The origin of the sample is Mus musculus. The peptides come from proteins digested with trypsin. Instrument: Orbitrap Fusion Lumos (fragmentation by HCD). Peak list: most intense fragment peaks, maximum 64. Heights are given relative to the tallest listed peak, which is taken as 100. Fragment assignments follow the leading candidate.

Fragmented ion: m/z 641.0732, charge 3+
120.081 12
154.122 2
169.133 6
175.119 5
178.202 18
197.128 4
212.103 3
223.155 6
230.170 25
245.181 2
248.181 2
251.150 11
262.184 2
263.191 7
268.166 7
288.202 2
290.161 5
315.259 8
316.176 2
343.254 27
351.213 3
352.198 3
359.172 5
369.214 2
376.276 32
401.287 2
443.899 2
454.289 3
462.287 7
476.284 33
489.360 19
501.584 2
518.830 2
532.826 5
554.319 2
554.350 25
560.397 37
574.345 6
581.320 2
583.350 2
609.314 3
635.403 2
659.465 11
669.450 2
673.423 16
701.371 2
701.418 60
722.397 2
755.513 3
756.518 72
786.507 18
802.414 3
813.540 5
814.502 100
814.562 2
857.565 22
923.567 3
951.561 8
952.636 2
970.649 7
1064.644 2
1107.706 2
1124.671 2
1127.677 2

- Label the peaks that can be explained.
  376.276 [y1 +K(tmt)], 489.360 [y2 +I], 245.181 [y2++], 560.397 [y3 +A], 659.465 [y4 +V], 756.518 [y5 +P], 857.565 [y6 +T], 970.649 [y7 +L], 1107.706 [y8 +H], 343.254 [b1 +(tmt)-I], 554.350 [b3 +PN], 701.418 [b4 +F], 814.502 [b5 +L], 951.561 [b6 +H], 476.284 [b6++], 1064.644 [b7 +L], 532.826 [b7++], 583.350 [b8++ +T], 952.636 [y7-H2O], 574.345 [b8-H2O++], 315.259 [a1], 673.423 [a4], 786.507 [a5], 923.567 [a6], 635.403 [precursor-NH3+++], 169.133 [internal PV-CO], 197.128 [internal PV], 212.103 [internal PN], 223.155 [internal LH-CO], 251.150 [internal LH], 268.166 [internal PVA], 352.198 [internal HLT], 359.172 [internal PNF], 369.214 [internal TPVA], 609.314 [internal PNFLH], 722.397 [internal PNFLHL], 120.081 [Imm-F], 230.170 [intact tag]

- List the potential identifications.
  (tmt)-IPNFLHLTPVAIK(tmt)
Assignment confidence: secure, 99%